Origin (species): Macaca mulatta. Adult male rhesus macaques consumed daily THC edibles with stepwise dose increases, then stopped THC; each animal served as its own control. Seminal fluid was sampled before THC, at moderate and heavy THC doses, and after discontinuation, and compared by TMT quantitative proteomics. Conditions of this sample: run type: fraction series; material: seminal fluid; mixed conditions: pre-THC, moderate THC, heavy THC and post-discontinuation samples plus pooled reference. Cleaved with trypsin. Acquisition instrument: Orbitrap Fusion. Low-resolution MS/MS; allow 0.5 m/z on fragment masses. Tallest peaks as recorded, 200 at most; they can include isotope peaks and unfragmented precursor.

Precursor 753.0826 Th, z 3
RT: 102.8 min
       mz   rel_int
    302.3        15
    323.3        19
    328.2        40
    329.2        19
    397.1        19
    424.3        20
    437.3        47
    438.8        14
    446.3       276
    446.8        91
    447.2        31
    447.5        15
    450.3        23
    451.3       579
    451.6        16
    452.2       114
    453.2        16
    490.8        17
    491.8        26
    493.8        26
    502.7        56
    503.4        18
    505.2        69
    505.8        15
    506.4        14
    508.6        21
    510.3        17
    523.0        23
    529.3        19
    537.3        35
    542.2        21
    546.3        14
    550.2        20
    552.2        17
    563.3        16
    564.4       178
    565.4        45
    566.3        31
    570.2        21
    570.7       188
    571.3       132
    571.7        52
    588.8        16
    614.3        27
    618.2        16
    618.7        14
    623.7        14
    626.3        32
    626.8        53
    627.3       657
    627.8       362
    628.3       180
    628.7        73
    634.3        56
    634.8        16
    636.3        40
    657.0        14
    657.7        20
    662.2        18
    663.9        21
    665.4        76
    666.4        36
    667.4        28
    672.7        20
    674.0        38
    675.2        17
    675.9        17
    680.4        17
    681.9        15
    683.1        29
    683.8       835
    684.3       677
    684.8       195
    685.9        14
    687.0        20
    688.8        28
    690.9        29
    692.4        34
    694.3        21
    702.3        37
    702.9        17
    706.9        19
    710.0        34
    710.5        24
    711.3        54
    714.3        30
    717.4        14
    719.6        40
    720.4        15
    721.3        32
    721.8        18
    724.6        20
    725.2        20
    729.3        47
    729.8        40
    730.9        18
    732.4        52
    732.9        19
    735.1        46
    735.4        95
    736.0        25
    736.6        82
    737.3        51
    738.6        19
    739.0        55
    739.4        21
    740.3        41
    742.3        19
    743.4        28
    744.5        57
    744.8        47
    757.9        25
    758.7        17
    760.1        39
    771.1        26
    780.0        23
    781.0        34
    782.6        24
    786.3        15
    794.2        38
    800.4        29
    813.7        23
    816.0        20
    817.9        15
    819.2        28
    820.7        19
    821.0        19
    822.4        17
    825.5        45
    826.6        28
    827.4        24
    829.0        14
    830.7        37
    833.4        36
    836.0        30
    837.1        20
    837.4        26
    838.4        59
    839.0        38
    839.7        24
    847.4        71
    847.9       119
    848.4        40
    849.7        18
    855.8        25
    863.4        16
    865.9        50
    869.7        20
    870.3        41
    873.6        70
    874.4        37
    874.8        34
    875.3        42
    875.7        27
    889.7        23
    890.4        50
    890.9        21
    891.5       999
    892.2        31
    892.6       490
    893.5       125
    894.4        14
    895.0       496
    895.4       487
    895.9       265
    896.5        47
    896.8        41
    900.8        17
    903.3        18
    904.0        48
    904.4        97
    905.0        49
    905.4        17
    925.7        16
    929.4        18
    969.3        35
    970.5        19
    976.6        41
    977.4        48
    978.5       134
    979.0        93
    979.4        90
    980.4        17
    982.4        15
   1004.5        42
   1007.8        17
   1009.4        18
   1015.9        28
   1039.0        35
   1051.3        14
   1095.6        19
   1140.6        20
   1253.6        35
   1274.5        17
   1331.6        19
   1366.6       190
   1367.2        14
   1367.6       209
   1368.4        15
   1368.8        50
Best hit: [+304.2071]-M[+15.9949]EEVEAMLLPETLK[+304.2071], high, 95%
Precursor error: +0.8 ppm
Share of listed intensity explained: 33%
Bonds covered: 6 of 13
Precursor neutral mass: 2256.226 Da
Stretches of unproven order: M1-M7, P10-E11
What each peak is: {"451.3": "y1", "564.4": "y2", "665.4": "y3", "891.5": "y5", "446.3": "y5++", "1004.5": "y6", "570.7": "b7++", "1253.6": "b8", "627.3": "b8++", "1366.6": "b9", "683.8": "b9++", "847.9": "b12++", "904.4": "b13++", "565.4": "y2 isotope", "666.4": "y3 isotope"}